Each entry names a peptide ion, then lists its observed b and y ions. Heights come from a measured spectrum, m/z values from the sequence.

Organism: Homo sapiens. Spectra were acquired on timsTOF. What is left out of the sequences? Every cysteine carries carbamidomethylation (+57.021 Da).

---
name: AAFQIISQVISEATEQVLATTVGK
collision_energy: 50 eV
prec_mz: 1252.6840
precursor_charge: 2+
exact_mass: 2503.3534
mass_to_charge: [404.250,418.208,505.298,531.293,576.335,644.377,689.419,731.409,788.488,859.467,958.536,1071.620,1146.636,1158.652,1217.674,1433.748,1546.832,1645.901]
ab: [92.72,87.26,39.09,79.98,82.71,50.00,70.02,68.16,39.99,100.00,38.18,93.65,56.35,30.00,39.09,30.00,39.99,46.36]
ion: ["y4","b4","y5","b5","y6","b6","y7","b7","y8","b8","b9","b10","y11","b11","y12","y14","y15","y16"]

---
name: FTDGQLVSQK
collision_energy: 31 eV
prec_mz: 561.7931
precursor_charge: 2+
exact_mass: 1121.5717
mass_to_charge: [249.123,275.171,362.203,364.150,421.172,461.272,549.230,574.356,662.314,702.414,759.436,761.383,848.415,874.463,975.511,976.473]
ab: [40.06,25.88,29.44,40.77,8.86,69.14,49.63,99.27,36.18,19.15,45.39,29.79,18.80,100.00,67.38,23.05]
ion: ["b2","y2","y3","b3","b4","y4","b5","y5","b6","y6","y7","b7","b8","y8","y9","b9"]

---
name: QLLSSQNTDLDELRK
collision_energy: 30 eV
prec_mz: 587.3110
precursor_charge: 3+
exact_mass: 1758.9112
mass_to_charge: [416.298,545.341,552.288,659.833,660.367,703.350,773.452,872.447,888.479]
ab: [76.56,82.03,57.03,86.72,74.22,83.59,39.06,100.00,67.97]
ion: ["y3","y4","y9^2","y11^2","y5","y12^2","y6","b8","y7"]

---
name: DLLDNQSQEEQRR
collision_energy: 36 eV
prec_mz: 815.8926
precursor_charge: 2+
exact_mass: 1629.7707
mass_to_charge: [457.229,459.279,699.331,786.363,1172.507,1456.666]
ab: [71.73,58.59,100.00,71.73,33.33,53.52]
ion: ["b4","y3","b6","b7","b10","b12"]